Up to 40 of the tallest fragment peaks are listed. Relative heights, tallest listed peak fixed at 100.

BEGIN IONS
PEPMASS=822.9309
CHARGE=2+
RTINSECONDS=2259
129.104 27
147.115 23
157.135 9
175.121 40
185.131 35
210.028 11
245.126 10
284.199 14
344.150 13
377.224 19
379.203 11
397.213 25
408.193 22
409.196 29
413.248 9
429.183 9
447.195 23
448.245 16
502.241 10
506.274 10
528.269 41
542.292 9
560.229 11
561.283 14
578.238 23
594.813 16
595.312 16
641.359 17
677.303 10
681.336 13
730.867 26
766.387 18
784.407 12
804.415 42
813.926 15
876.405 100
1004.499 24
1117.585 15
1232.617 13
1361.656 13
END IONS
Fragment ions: 147.115 = y1+ +K | 448.245 = y4+ +ATE | 876.405 = y8+ | 1004.499 = y9+ +K | 1117.585 = y10+ +L | 1232.617 = y11+ +D | 1361.656 = y12+ +E | 681.336 = y12++ | 730.867 = y13++ +V | 766.387 = y14++ +A | 185.131 = b2+ +IA | 284.199 = b3+ +V | 413.248 = b4+ +E | 528.269 = b5+ +D | 641.359 = b6+ +L | 129.104 = y1-H2O+ | 157.135 = a2+ | 813.926 = prec-H2O++ | 344.150 = int VED
Rank 1: IAVEDLKPSEDATEK (prob. 99%)
PTMs: none
Calculated monoisotopic mass: 1643.8254 Da
Precursor mass error: +13.3 ppm
Protein match: Preprotein translocase subunit YajC (yajC, A0AB35FX88)
Position in protein: 93-107
Neutral mass: 1643.847 Da

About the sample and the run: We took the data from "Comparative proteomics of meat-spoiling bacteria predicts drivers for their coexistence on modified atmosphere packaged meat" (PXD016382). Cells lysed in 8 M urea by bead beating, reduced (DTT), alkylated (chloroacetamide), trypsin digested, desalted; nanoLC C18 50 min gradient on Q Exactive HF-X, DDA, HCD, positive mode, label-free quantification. Sample details: material: bacterial cells; medium: meat simulation medium; time: exponential growth phase. Peptides were produced with trypsin as the protease. Mass spectrometer Q Exactive HF-X, fragmentation HCD.